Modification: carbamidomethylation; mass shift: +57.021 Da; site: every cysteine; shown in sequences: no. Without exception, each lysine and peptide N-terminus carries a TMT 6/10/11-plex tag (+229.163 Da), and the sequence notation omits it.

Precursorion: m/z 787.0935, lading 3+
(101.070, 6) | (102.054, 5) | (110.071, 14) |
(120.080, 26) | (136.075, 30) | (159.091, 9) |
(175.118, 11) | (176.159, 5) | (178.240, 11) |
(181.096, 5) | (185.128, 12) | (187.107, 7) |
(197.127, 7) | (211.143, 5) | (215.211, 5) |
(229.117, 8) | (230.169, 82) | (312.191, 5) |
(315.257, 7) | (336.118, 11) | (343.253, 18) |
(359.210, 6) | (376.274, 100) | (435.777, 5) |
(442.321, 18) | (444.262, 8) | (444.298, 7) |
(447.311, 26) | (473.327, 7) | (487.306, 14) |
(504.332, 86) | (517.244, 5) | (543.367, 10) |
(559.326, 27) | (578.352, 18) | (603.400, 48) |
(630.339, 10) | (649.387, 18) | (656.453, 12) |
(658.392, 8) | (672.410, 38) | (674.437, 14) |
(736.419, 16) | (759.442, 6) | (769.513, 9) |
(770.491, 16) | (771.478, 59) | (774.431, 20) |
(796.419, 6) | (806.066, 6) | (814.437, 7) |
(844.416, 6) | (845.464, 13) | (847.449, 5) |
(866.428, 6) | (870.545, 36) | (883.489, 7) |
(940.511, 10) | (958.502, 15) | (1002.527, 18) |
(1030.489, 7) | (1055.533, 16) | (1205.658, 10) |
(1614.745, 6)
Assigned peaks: y1 +K at 376.274 | y2 +A at 447.311 | y3 +M at 578.352 | y4 +A at 649.387 | y5 +S at 736.419 | y6 +F at 883.489 | y7 +G at 940.511 | y8 +N(+0.98) at 1055.533 | b2 +TI at 444.298 | b3 +D at 559.326 | b4 +L at 672.410 | b5 +V at 771.478 | b6 +V at 870.545 | b9 +YGD at 1205.658 | internal-ID at 229.117 | internal-YGD at 336.118 | Imm-F at 120.080 | Imm-Y at 136.075 | intact tag at 230.169
Proposed peptide: TIDLVVYGDVN(+0.98)GFSAMAK - very high, 98%
Formula: C101[13C]8H173N21[15N]2O32S; Calculated monoisotopic mass: 2358.2547 Da; Error: +1.7 ppm; Bond coverage: 14 of 17; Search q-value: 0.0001; From protein: Saccharopine dehydrogenase (NAD(+), L-glutamate-forming) (AASS, A0ABI7W0N0); Residues: 928-945; Order taken from the database: T1-I2, Y7-D9

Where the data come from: The sample originates from Felis catus. The sample: material: kidney cortex. Digestion protease: trypsin. Instrument for these spectra: Orbitrap Fusion Lumos.